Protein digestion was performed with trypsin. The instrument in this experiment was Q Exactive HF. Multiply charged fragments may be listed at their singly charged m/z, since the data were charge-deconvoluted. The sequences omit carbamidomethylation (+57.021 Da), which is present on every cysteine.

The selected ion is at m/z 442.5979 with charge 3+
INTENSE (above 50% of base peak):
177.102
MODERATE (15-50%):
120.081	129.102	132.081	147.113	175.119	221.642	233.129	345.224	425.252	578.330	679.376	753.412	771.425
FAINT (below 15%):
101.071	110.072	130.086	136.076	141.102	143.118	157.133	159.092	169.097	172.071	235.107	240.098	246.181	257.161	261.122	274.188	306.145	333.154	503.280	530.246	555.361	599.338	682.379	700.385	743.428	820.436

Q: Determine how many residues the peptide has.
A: Number of residues: 12.

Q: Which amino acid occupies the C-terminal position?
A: Arginine, R.

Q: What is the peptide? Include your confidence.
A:
#1 KLLEDTALPAVR: 0.99

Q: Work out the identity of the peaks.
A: y1 at 175.119 | y2 at 274.188 | y3 at 345.224 | y4^2+ at 221.642 | y5 at 555.361 | b5 at 599.338 | b6 at 700.385 | b7 at 771.425 | y2-NH3 at 257.161 | y4-NH3 at 425.252 | b6-H2O at 682.379 | b7-H2O at 753.412 | a7 at 743.428

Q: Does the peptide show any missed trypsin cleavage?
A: 1 altogether: after K1.